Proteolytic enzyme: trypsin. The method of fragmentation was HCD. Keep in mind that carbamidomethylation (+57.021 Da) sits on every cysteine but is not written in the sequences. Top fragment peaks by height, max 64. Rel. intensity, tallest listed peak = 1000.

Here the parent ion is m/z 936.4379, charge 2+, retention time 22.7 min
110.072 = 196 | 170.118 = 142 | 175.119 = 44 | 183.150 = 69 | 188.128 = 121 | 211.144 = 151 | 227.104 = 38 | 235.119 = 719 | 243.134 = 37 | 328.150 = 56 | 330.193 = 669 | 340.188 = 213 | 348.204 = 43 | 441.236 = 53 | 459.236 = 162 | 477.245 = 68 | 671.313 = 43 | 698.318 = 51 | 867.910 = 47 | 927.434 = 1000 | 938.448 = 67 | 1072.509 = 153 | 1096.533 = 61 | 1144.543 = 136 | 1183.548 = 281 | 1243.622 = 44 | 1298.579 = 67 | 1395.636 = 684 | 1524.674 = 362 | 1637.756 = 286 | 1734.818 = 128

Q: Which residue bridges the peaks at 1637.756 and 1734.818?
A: They sit 97.062 apart, and that matches proline (P) (residue mass 97.053).

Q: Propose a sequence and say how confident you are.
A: HPLEPDSSASCFQQLR
P(correct): 0.99
Other contenders: none in contention

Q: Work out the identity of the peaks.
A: 927.434 -> precursor-H2O++, 235.119 -> b2, 1395.636 -> y12, 330.193 -> b3-H2O, 1524.674 -> y13, 1637.756 -> y14, 1183.548 -> y10, 340.188 -> internal PLE, 110.072 -> H immonium, 459.236 -> b4-H2O, 211.144 -> internal PL, 1734.818 -> y15, 183.150 -> internal PL-CO, 477.245 -> b4, 938.448 -> y7, 1298.579 -> y11, 1096.533 -> y9, 698.318 -> y12++, 867.910 -> y15++, 175.119 -> y1, 348.204 -> b3, 671.313 -> b6-H2O, 227.104 -> internal EP, 243.134 -> internal LE

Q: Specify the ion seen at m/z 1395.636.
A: m/z 1395.636 represents y12, namely the last 12 residues (PDSSASCFQQLR), charge 1+.

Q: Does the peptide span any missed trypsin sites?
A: None.

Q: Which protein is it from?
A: Solute carrier organic anion transporter family member 3A1 (Slco3a1, Q8R3L5), residues 321 to 336.